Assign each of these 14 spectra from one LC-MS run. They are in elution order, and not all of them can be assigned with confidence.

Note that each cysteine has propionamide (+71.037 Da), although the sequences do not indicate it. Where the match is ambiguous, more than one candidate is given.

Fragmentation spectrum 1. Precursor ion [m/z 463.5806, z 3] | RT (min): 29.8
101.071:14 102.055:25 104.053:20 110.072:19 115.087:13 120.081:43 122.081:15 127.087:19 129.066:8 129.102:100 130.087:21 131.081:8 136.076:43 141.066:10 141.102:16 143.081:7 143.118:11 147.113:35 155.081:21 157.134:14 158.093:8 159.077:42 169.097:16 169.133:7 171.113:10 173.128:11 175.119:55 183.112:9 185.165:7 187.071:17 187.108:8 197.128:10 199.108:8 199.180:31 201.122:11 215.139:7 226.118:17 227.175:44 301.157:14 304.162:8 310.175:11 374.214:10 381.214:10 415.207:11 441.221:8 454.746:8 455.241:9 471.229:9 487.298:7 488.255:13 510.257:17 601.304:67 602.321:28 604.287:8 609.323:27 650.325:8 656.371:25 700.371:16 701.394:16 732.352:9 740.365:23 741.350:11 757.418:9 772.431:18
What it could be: unknown
Precursor neutral mass: 1387.720 Da

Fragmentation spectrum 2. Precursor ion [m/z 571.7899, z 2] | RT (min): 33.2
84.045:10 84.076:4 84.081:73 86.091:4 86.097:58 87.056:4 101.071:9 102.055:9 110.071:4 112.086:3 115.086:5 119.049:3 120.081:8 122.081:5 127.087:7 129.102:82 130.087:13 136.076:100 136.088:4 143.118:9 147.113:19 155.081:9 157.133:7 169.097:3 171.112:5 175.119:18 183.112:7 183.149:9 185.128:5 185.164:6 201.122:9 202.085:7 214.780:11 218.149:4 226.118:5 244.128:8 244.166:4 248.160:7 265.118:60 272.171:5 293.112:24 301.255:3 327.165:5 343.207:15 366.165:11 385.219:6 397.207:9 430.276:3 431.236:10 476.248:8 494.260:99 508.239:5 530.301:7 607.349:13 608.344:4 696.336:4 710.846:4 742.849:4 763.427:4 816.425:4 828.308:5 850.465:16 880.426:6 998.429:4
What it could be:
1. YESGVIP(ox)YAK: 0.55
2. other: 0.45
Precursor neutral mass: 1141.565 Da
Annotation: 84.045: E-H2O immonium, 84.081: K-NH3 immonium, 86.097: L/I immonium, 102.055: E immonium, 129.102: y1-H2O, 130.087: y1-NH3, 136.076: Y immonium, 147.113: y1, 201.122: y2-NH3, 218.149: y2, 226.118: int SGV-H2O, 244.128: int SGV, 265.118: a2, 293.112: b2, 476.248: y4-H2O, 494.260: y4, 607.349: y5, 763.427: y7, 850.465: y8

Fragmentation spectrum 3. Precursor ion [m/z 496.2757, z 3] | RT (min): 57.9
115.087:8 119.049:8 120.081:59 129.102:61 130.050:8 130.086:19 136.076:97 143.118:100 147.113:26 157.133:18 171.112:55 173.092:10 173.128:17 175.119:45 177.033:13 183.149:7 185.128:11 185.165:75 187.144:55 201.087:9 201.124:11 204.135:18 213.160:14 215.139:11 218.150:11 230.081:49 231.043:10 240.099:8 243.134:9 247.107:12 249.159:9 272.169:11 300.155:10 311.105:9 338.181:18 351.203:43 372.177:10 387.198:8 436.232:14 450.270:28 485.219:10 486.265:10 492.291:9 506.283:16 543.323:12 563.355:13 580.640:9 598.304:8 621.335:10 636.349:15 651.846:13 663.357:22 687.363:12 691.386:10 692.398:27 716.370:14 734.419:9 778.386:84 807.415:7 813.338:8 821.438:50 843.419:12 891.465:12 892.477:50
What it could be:
1. LALRPEM(diox)TPSLAR: 0.40
2. other: 0.60
Precursor neutral mass: 1485.805 Da
Annotation: 157.133: a2, 175.119: y1, 185.128: b2, 272.169: y5++, 543.323: y5, 621.335: b11++, 651.846: y11++, 687.363: y12++, 807.415: y7

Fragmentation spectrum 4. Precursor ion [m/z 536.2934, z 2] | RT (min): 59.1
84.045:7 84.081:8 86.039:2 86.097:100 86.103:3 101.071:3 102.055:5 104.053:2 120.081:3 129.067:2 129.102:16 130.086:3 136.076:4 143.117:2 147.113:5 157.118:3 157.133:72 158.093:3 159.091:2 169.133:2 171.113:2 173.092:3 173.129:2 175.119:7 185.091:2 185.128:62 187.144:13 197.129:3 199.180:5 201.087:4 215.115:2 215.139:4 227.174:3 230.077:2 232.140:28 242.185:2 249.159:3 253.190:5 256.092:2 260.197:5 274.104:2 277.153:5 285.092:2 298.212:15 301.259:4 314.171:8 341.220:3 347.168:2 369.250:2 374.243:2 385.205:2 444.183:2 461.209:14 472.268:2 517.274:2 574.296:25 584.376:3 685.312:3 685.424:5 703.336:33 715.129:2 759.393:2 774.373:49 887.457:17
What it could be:
1. ALLAEINN(deam)GR: 0.99
Calculated mass: 1070.5720 Da
Intensity explained: 77%
Bonds covered: 8 of 9
Precursor neutral mass: 1070.572 Da
Annotation: 84.045: E-H2O immonium, 86.097: L/I immonium, 102.055: E immonium, 157.133: a2, 158.093: y1-NH3, 173.092: int AE-CO, 175.119: y1, 185.128: b2, 199.180: int LL-CO, 201.087: int AE, 215.115: y2-NH3, 227.174: int LL, 230.077: int NN(deam), 232.140: y2, 298.212: b3, 314.171: int LAE, 347.168: y3, 369.250: b4, 444.183: y4-NH3, 461.209: y4, 574.296: y5, 703.336: y6, 774.373: y7, 887.457: y8

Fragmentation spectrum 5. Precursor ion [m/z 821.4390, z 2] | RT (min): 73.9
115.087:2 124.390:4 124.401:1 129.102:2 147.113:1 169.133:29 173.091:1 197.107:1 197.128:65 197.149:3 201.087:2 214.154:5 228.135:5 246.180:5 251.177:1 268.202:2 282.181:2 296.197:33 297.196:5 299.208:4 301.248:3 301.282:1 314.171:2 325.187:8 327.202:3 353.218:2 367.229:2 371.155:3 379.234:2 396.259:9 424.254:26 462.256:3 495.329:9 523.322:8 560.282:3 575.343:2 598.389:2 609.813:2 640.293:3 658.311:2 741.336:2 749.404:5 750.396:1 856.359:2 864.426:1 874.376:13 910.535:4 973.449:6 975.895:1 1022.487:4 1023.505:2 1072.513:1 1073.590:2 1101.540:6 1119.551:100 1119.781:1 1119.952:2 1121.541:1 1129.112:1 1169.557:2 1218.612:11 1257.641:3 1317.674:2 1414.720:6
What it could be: unknown
Precursor neutral mass: 1640.863 Da

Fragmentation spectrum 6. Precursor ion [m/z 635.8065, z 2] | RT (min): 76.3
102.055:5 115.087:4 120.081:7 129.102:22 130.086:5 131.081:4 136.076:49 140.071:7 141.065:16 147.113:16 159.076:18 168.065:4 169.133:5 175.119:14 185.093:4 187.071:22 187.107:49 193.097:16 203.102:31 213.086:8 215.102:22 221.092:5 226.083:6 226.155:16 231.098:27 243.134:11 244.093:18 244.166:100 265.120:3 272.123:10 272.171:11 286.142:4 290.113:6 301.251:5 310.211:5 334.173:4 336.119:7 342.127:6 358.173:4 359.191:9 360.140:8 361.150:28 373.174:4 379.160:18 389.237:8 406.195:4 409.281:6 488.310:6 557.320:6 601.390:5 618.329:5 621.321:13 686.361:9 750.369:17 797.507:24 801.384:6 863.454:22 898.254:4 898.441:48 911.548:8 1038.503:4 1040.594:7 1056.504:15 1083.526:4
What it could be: not identified
Precursor neutral mass: 1269.598 Da

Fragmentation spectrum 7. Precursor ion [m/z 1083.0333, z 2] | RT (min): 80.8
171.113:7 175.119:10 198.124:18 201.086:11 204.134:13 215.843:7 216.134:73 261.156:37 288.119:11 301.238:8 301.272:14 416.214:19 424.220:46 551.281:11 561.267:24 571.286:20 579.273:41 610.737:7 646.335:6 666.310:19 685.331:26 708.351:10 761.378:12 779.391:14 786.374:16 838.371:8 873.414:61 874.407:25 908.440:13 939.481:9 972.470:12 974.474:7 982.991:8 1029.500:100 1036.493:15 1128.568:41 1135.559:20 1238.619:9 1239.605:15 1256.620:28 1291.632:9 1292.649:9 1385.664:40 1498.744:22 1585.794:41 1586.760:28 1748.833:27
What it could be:
1. AESKYSIEQVGVSTNFYGGK via the M+1 peak: 0.99
Calculated mass: 2163.0484 Da
Intensity explained: 85%
Bonds covered: 17 of 19
Precursor neutral mass: 2164.052 Da (M+1 peak)
Annotation: 198.124: int SK-H2O, 201.086: b2, 204.134: y2, 216.134: int SK, 261.156: y3, 288.119: b3, 416.214: b4, 424.220: y4, 551.281: a5, 561.267: b5-H2O, 571.286: y5, 579.273: b5, 646.335: b12++, 666.310: b6, 685.331: y6, 761.378: b7-H2O, 779.391: b7, 786.374: y7, 873.414: y8, 908.440: b8, 972.470: y9, 1029.500: y10, 1036.493: b9, 1128.568: y11, 1135.559: b10, 1238.619: y12-H2O, 1239.605: y12-NH3, 1256.620: y12, 1291.632: b12, 1385.664: y13, 1498.744: y14, 1585.794: y15, 1748.833: y16

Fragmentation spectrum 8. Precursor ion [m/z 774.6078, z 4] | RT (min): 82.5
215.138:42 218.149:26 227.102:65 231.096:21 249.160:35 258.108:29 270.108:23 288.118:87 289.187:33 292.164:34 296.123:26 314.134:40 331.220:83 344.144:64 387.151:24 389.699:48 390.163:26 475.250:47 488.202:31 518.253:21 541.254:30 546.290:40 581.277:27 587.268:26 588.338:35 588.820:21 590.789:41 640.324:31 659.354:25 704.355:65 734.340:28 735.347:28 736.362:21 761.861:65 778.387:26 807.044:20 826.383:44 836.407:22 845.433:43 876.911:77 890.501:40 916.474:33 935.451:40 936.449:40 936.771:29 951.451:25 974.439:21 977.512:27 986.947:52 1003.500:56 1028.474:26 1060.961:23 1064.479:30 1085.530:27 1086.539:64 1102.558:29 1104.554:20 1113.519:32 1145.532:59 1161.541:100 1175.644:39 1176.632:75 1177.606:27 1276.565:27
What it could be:
1. SESPEYKGIMGYTEDQVVSTDFQGDRR via the M+1 peak: 0.90
Calculated mass: 3093.3986 Da
Intensity explained: 34%
Bonds covered: 10 of 26
Precursor neutral mass: 3094.402 Da (M+1 peak)
Annotation: 296.123: int ESP-H2O, 314.134: int ESP, 331.220: y2, 389.699: y6++, 390.163: int PEY, 541.254: y9++, 581.277: b11-H2O++, 590.789: y10++, 640.324: y11++, 704.355: y12++, 761.861: y13++, 778.387: y6, 826.383: y14++, 876.911: y15++, 974.439: b9-NH3, 986.947: y17++, 1064.479: y9-NH3, 1161.541: b11-H2O

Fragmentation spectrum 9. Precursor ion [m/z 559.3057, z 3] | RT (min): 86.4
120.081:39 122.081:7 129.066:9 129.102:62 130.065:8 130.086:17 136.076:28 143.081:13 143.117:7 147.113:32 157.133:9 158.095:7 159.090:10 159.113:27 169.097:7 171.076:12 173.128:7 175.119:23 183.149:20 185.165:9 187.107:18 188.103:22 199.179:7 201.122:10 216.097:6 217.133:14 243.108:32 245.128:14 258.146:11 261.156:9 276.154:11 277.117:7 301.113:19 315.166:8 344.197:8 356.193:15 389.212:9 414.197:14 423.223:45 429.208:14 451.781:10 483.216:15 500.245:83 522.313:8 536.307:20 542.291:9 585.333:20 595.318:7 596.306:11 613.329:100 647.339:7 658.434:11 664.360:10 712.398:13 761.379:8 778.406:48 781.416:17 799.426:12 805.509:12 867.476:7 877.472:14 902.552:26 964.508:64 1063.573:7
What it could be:
1. KAN(deam)GQIVSVNQIFEK: 0.90
Calculated mass: 1674.8941 Da
Intensity explained: 70%
Bonds covered: 11 of 14
Precursor neutral mass: 1674.895 Da
Annotation: 120.081: F immonium, 129.102: y1-H2O, 130.086: y1-NH3, 147.113: y1, 159.113: int VS-CO, 169.097: int VS-H2O, 187.107: int VS, 243.108: int NQ, 258.146: y2-H2O, 276.154: y2, 277.117: int FE, 301.113: int N(deam)GQ, 315.166: b3, 356.193: int NQI, 414.197: int N(deam)GQI, 423.223: y3, 429.208: int SVNQ, 483.216: b5-NH3, 500.245: b5, 536.307: y4, 585.333: a6, 595.318: b6-H2O, 596.306: b6-NH3, 613.329: b6, 647.339: y5-NH3, 664.360: y5, 712.398: b7, 761.379: y6-NH3, 778.406: y6, 781.416: b8-H2O, 799.426: b8, 877.472: y7, 964.508: y8, 1063.573: y9

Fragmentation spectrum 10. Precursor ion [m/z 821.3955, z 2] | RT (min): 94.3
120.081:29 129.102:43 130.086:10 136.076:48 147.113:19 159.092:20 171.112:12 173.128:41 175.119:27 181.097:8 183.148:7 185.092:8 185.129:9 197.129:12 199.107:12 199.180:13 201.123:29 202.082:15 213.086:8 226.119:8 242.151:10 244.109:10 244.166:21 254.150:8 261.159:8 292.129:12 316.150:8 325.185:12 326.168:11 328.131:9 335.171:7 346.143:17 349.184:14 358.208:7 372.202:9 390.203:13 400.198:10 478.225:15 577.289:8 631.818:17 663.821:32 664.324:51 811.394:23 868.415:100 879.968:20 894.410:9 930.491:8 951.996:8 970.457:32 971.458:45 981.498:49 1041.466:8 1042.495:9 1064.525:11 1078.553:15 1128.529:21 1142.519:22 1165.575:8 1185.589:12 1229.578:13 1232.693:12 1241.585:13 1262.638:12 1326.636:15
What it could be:
1. GVGWVTFSSTEEVDK via the M+1 peak: 0.85
2. other: 0.15
Calculated mass: 1639.7730 Da
Intensity explained: 17%
Bonds covered: 5 of 14
Precursor neutral mass: 1640.776 Da (M+1 peak)
Annotation: 120.081: F immonium, 129.102: a2, 130.086: y1-NH3, 147.113: y1, 159.092: W immonium, 372.202: a4, 400.198: b4, 894.410: y8, 1041.466: y9, 1142.519: y10, 1241.585: y11

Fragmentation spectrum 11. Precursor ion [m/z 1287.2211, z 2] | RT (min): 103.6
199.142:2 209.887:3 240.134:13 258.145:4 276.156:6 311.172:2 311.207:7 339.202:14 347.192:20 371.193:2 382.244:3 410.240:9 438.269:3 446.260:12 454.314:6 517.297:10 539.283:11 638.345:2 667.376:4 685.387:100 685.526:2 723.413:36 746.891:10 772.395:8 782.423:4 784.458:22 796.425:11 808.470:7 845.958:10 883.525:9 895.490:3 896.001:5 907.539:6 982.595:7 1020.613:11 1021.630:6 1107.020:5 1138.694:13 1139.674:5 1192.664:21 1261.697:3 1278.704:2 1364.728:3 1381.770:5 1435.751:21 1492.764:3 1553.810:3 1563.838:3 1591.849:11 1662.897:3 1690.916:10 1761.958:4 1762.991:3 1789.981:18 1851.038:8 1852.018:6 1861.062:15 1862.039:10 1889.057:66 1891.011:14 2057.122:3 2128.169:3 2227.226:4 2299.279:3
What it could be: no reliable match
Precursor neutral mass: 2572.428 Da

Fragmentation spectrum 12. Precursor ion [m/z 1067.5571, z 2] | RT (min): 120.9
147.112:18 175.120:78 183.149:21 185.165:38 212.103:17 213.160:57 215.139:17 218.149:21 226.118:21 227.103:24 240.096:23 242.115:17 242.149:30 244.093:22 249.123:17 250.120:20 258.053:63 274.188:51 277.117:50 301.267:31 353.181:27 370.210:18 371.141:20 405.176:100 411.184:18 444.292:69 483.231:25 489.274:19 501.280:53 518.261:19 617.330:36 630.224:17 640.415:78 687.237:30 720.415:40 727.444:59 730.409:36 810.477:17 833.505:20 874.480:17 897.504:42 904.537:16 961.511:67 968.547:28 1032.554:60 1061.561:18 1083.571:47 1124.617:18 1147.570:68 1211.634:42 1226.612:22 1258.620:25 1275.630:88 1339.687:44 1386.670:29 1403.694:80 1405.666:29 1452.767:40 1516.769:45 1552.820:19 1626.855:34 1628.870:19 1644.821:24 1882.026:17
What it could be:
1. LVFEQLQQDASM(ox)SPVGLVR via the M+1 peak: 0.99
Calculated mass: 2132.0936 Da
Intensity explained: 66%
Bonds covered: 14 of 18
Precursor neutral mass: 2133.100 Da (M+1 peak)
Annotation: 175.120: y1, 185.165: a2, 213.160: b2, 242.149: int QL, 244.093: int QD, 249.123: int FE-CO, 274.188: y2, 277.117: int FE, 370.210: int QLQ, 405.176: int FEQ, 444.292: y4, 489.274: b4, 518.261: int FEQL, 617.330: b5, 640.415: y6, 727.444: y7, 730.409: b6, 810.477: y8-CH4SO, 874.480: y8, 961.511: y9, 968.547: y10-CH4SO, 1032.554: y10, 1083.571: y11-CH4SO, 1147.570: y11, 1211.634: y12-CH4SO, 1258.620: y12-NH3, 1275.630: y12, 1339.687: y13-CH4SO, 1386.670: y13-NH3, 1403.694: y13, 1516.769: y14, 1626.855: y15-H2O, 1644.821: y15

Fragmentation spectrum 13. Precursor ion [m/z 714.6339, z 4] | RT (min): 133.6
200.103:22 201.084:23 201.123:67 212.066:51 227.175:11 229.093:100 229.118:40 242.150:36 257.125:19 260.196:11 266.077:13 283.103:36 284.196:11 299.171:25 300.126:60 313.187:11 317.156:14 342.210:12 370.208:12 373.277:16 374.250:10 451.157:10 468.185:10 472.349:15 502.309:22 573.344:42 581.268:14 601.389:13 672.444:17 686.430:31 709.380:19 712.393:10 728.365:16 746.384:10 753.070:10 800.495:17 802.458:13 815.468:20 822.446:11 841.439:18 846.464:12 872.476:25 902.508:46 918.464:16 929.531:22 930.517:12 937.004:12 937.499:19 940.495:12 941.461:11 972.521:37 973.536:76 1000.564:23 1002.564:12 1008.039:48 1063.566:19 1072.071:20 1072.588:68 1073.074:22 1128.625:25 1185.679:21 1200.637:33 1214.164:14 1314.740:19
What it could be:
1. NNAQGIIQAAETEAKEIVASEIAQARK via the M+2 peak: 0.99
Calculated mass: 2852.4992 Da
Intensity explained: 60%
Bonds covered: 17 of 26
Precursor neutral mass: 2854.506 Da (M+2 peak)
Annotation: 200.103: int AQ, 201.084: int AE, 212.066: b2-NH3, 227.175: int II, 229.093: b2, 242.150: int IQ, 257.125: int AQG, 283.103: b3-NH3, 284.196: int GII, 299.171: int QGI, 300.126: b3, 313.187: int IQA, 370.208: int AQGI, 374.250: y3, 468.185: b5-NH3, 502.309: y4, 573.344: y5, 581.268: b6-NH3, 686.430: y6, 815.468: y7, 872.476: y16++, 902.508: y8, 937.004: y17++, 937.499: y17++ M+1, 972.521: y18++, 973.536: y9, 1008.039: y19++, 1063.566: y20-NH3++, 1072.071: y20++, 1128.625: y21++, 1185.679: y11, 1314.740: y12

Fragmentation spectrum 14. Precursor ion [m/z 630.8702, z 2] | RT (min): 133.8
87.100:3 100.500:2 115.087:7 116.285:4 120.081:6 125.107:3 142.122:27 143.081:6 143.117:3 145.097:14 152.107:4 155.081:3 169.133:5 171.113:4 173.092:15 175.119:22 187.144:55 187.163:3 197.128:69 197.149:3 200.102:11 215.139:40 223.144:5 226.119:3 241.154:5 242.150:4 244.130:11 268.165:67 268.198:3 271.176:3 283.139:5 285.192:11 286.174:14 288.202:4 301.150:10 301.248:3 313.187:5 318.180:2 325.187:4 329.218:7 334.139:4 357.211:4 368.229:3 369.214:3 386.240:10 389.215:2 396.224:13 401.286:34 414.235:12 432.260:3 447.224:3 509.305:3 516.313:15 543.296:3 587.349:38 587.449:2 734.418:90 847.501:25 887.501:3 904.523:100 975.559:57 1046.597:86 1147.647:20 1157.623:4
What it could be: no reliable match
Precursor neutral mass: 1259.726 Da

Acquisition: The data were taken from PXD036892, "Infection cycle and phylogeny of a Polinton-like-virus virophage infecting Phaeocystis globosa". Conditions of this sample: method: Q Exactive HF. The proteins had been digested by trypsin. Ions fragmented via HCD.